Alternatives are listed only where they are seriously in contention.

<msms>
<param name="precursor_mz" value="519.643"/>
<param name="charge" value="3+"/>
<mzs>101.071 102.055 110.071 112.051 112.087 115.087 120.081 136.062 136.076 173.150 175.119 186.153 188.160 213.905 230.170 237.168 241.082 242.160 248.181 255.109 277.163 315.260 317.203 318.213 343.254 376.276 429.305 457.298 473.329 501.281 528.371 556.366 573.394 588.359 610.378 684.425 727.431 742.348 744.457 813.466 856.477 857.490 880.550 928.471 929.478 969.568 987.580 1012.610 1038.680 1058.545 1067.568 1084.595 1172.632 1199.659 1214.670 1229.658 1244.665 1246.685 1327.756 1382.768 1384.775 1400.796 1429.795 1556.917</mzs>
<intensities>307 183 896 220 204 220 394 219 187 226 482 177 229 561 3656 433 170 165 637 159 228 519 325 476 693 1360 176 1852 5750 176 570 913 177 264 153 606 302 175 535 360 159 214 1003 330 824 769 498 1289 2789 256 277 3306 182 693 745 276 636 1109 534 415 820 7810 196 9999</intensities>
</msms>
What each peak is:
101.071 immonium Q
102.055 immonium E
112.087 immonium R-NH3
230.170 tag ion
237.168 y2^2+
315.260 a1
343.254 b1
376.276 y1
429.305 a2
457.298 b2
473.329 y2
501.281 y6^2+
528.371 a3
556.366 b3
588.359 y3
684.425 b4
727.431 y4-NH3
744.457 y4
813.466 b5
856.477 y5-NH3
969.568 b6
1067.568 b7-NH3
1084.595 b7
1214.670 y8
1556.917 parent
ID: [TMT6plex]-INVQERDPK[TMT6plex]
Estimated confidence: 99%
Alternative assignments: nothing close
PTMs: a TMT 6/10/11-plex tag on the N-terminus and a TMT 6/10/11-plex tag on K9
Chemical formula: C62[13C]8H119N17[15N]2O20
Precursor neutral mass: 1555.907 Da
Specificity: one end was not made by the enzyme

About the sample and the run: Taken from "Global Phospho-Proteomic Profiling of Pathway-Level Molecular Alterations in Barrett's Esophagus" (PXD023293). Sample from Homo sapiens. Recorded for this sample: material: esophageal biopsy; multiplexed: Barrett's esophagus, paired adjacent normal and non-Barrett's control biopsies. Proteolysis was carried out with trypsin. Run on Q Exactive HF-X. Multiply charged fragments may be listed at their singly charged m/z, since the data were charge-deconvoluted.